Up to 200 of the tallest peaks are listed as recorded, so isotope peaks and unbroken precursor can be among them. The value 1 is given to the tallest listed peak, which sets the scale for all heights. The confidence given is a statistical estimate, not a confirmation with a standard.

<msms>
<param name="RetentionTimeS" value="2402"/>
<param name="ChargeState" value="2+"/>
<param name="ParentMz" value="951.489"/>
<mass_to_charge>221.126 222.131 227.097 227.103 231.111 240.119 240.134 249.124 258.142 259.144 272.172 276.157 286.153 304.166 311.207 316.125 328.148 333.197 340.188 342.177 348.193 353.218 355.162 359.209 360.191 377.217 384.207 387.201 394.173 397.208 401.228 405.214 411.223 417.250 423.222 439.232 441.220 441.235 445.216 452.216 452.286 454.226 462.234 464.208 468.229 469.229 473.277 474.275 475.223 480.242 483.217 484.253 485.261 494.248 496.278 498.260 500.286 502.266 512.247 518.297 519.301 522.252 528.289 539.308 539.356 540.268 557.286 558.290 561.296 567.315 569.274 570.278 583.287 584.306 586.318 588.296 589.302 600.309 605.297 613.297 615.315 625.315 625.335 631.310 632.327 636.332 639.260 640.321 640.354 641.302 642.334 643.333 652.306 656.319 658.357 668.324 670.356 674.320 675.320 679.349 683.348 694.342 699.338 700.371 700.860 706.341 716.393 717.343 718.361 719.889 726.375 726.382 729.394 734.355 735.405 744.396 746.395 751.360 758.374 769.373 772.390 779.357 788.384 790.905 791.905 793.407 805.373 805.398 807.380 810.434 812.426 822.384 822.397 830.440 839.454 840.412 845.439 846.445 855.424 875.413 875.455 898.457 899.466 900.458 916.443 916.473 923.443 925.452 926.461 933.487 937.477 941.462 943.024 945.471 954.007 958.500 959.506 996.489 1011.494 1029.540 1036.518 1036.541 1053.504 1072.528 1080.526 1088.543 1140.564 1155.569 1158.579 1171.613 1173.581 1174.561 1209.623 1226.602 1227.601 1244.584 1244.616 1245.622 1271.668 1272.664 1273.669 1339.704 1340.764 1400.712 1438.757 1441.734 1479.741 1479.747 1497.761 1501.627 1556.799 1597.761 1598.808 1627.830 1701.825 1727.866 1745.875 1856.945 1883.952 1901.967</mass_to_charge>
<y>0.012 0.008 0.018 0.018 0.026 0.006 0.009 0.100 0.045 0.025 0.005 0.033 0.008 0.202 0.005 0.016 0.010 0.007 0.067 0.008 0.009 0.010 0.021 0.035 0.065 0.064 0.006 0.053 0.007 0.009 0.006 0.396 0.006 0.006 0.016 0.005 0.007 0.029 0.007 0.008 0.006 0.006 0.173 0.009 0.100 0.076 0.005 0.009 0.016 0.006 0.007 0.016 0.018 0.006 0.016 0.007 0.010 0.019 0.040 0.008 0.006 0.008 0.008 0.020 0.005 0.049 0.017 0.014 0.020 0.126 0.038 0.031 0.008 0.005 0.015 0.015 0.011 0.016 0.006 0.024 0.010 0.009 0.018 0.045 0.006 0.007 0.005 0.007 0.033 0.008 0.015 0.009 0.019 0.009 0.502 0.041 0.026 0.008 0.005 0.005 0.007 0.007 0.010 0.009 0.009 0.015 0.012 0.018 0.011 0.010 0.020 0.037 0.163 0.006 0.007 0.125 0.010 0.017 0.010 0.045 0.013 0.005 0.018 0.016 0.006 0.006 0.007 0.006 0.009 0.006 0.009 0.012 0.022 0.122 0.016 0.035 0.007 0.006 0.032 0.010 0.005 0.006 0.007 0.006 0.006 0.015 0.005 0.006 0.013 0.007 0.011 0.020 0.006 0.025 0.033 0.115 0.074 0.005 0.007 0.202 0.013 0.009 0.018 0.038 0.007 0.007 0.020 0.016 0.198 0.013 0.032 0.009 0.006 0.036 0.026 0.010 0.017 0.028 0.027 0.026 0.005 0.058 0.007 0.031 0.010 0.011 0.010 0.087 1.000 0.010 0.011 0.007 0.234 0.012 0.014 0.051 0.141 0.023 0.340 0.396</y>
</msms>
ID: GVFTPEIEAQTAPVWEK [confident, 99%]
Modified residues: none
Bonds covered: 13 of 16
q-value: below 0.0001
Protein: Quinolinate synthase (nadA, B8H2F3)
Order taken from the database: G1-V2, P13-V14, E16-K17
What each peak is: 276.157 is y2+ +EK; 462.234 is y3+ +W; 658.357 is y5+ +PV; 729.394 is y6+ +A; 830.440 is y7+ +T; 958.500 is y8+ +Q; 1029.540 is y9+ +A; 1158.579 is y10+ +E; 1271.668 is y11+ +I; 636.332 is y11++; 1400.712 is y12+ +E; 700.860 is y12++; 1497.761 is y13+ +P; 1598.808 is y14+ +T; 1745.875 is y15+ +F; 304.166 is b3+ +GVF; 405.214 is b4+ +T; 502.266 is b5+ +P; 631.310 is b6+ +E; 744.396 is b7+ +I; 1072.528 is b10+ +EAQ; 1173.581 is b11+ +T; 1244.616 is b12+ +A; 258.142 is y2-H2O+; 812.426 is y7-H2O+; 1140.564 is y10-H2O+; 1479.747 is y13-H2O+; 790.905 is y14-H2O++; 1727.866 is y15-H2O+; 286.153 is b3-H2O+; 387.201 is b4-H2O+; 484.253 is b5-H2O+; 613.297 is b6-H2O+; 726.382 is b7-H2O+; 855.424 is b8-H2O+; 926.461 is b9-H2O+; 1155.569 is b11-H2O+; 1226.602 is b12-H2O+; 377.217 is a4+; 474.275 is a5+; 1901.967 is prec+; 227.103 is internal-PE; 231.111 is internal-FT-H2O; 249.124 is internal-FT; 328.148 is internal-TPE; 340.188 is internal-PEI; 348.193 is internal-VFT; 441.235 is internal-TPEI; 469.229 is internal-PEIE; 512.247 is internal-PVWE; 540.268 is internal-PEIEA; 668.324 is internal-PEIEAQ; 959.506 is y8+ M+1; 1227.601 is b12-H2O+ M+1; 1272.664 is y11+ M+1; 1273.669 is y11+ M+2

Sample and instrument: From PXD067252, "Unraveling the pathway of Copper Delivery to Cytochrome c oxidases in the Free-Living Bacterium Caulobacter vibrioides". Sampled organism(s): Caulobacter vibrioides NA1000. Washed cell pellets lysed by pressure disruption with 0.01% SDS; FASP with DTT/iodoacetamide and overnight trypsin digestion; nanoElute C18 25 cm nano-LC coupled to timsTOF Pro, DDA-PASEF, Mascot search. The digest was prepared with trypsin. Instrument = timsTOF Pro.